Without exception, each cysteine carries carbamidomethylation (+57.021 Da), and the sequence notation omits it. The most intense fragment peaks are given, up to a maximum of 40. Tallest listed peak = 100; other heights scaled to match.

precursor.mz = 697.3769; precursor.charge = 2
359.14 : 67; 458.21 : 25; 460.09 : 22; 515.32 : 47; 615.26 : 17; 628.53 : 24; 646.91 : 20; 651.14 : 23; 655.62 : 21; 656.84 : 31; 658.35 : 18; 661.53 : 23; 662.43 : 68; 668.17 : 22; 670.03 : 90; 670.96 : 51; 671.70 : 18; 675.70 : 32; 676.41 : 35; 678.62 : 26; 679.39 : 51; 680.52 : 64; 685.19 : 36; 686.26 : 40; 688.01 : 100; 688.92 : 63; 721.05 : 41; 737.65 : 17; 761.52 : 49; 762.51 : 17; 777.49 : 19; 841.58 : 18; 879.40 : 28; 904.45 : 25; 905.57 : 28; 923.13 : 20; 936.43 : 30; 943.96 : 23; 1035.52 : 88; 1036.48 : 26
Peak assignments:
mz,ion
359.14,y3+
458.21,y4+
515.32,y5+
904.45,y8+
879.40,b7+
936.43,b8+
1035.52,b9+
688.01,precursor-H2O++
1036.48,b9+ iso1
Best candidate: FTQIFEIGVPSR (confidence 0.90)
Precursor error: -0.6 ppm | Bond coverage: 4 of 11 | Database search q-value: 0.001 | Observed mass: 1392.739 Da | Residues the ladder does not order: F1-I4, F5-I7, P10-R12

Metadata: The peptides come from proteins digested with trypsin. Tandem mass spectra were obtained by CID. Fragments were measured at unit resolution, so match them within 0.5 m/z.